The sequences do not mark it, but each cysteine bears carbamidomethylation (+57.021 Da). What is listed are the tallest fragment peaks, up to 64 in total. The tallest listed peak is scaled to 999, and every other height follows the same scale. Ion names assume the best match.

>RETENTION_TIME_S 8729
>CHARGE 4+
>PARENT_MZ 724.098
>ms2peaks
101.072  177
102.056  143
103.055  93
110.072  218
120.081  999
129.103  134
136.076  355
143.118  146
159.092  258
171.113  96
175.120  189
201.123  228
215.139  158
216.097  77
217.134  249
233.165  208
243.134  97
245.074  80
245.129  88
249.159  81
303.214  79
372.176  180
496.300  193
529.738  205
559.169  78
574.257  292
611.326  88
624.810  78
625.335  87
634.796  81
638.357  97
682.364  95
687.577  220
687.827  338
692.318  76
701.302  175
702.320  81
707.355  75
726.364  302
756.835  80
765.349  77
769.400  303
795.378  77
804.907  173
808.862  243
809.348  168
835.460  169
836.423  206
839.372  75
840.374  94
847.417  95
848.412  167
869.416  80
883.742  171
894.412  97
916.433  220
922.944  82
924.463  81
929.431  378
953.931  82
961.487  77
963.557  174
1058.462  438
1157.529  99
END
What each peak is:
m/z 175.12: y1 +R
m/z 496.30: y4 +HIA
m/z 611.33: y5 +D
m/z 682.36: y6 +A
m/z 769.40: y7 +S
m/z 929.43: y8 +C
m/z 1058.46: y9 +E
m/z 529.74: y9²⁺
m/z 1157.53: y10 +V
m/z 701.30: y12²⁺ +DE
m/z 765.35: y13²⁺ +Q
m/z 808.86: y14²⁺ +S
m/z 883.74: y23³⁺
m/z 245.13: b2 +FP
m/z 847.42: b7
m/z 634.80: y11-H2O²⁺
m/z 756.84: y13-NH3²⁺
m/z 795.38: b14-H2O²⁺
m/z 217.13: a2
m/z 143.12: int LG-CO
m/z 171.11: int LG
m/z 201.12: int LS
m/z 216.10: int SQ
m/z 101.07: imm Q
m/z 102.06: imm E
m/z 110.07: imm H
m/z 120.08: imm F
m/z 136.08: imm Y
Call: FPYGRPEFLGLSQDEVECSADHIAR
Reliability: very high
Mods: only the fixed ones
Calculated monoisotopic mass: 2892.3501 Da
Intensity explained: 53%
Protein match: Protein phosphatase 1H (PPM1H, Q9ULR3)
Species: Homo sapiens
Precursor neutral mass: 2892.363 Da

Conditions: Species of origin: Homo sapiens. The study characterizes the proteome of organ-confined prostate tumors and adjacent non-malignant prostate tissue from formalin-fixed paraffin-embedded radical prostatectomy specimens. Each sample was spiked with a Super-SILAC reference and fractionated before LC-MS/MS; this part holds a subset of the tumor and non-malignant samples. FFPE tissue protein extraction, Super-SILAC heavy reference spike-in, FASP digestion, strong anion exchange (SAX) fractionation into six fractions, LC-MS/MS on Q Exactive. Peptides were produced with trypsin as the protease. For these spectra the fragmentation method was HCD.